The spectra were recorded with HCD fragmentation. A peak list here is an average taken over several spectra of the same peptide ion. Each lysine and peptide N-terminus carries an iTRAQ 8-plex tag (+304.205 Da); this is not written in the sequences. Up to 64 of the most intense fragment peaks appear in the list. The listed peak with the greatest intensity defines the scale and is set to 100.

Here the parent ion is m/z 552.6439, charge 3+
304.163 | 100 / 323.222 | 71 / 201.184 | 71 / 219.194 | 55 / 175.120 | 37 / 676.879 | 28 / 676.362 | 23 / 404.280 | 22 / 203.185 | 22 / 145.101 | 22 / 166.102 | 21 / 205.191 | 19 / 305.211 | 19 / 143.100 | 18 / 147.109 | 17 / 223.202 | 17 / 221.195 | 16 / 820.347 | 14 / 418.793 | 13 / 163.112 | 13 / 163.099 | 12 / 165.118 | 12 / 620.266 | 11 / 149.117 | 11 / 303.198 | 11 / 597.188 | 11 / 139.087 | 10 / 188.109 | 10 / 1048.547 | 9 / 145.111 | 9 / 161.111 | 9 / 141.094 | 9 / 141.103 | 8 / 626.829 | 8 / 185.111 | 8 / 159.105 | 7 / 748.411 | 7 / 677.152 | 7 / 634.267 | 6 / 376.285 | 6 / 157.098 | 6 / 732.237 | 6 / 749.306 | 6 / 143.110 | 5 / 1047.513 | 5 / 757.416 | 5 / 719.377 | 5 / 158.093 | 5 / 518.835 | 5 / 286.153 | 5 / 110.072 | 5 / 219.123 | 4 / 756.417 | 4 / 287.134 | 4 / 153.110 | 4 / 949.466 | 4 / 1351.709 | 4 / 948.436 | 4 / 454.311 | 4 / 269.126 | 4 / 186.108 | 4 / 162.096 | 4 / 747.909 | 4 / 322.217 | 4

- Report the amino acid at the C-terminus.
  It is arginine (R).

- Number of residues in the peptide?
  10 residues in total.

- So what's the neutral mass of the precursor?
  Subtract 1.00728 from the m/z and multiply the result by 3: 1654.910 Da.

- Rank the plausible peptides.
  VKAEGGSDER (99%)

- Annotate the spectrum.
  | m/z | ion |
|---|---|
| 175.120 | y1+ |
| 304.163 | y2+ |
| 620.266 | y6+ |
| 749.306 | y7+ |
| 820.347 | y8+ |
| 626.829 | y9++ |
| 404.280 | b1+ |
| 418.793 | b2++ |
| 454.311 | b3++ |
| 518.835 | b4++ |
| 676.879 | b8++ |
| 158.093 | y1-NH3+ |
| 286.153 | y2-H2O+ |
| 287.134 | y2-NH3+ |
| 376.285 | a1+ |
| 305.211 | tag ion |

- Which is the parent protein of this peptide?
  Nitrate/nitrite antiporter NarK (narK, P10903), residues 385 to 394.

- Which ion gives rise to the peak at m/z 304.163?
  The ion y2+ accounts for m/z 304.163: the last 2 residues (ER), charge 1+.

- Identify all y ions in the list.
  y1, y2, y6, y7, y8 and y9.